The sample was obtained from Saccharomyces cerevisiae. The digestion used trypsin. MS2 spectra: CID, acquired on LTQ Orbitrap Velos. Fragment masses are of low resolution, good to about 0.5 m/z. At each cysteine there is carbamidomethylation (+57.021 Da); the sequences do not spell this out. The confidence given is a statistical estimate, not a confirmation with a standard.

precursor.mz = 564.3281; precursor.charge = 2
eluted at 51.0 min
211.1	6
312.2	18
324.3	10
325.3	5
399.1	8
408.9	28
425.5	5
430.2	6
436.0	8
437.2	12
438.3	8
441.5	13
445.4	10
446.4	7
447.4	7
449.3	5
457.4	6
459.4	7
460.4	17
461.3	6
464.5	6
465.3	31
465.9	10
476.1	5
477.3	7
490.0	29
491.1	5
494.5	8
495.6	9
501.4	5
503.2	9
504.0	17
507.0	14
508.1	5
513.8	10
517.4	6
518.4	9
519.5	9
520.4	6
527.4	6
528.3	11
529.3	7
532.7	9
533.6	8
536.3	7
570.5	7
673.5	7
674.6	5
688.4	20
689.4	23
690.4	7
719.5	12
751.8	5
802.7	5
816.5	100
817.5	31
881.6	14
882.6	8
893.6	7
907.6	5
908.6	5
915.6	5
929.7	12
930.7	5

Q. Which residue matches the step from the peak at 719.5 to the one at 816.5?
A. The gap equals 97.0 and corresponds to proline (P), which has a residue mass of 97.1.

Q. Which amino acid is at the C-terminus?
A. Lysine, symbol K.

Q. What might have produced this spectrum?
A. {"TPLPLCSVIK": "98%"}

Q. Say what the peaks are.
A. y7 = 816.5; y8++ = 465.3; y7 M+1 = 817.5; y7++ = 408.9; b3 = 312.2; y8 = 929.7; y6 = 719.5; y9++ = 513.8; y8 M+1 = 930.7

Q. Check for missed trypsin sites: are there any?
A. No missed cleavages.

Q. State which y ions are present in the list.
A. y6, y7, y8 and y9.

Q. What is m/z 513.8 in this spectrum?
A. The peak at m/z 513.8 belongs to y9++, i.e. the last 9 residues (PLPLCSVIK), charge 2+.

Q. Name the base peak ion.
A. Peak at m/z 816.5, assigned y7: the last 7 residues (PLCSVIK), charge 1+.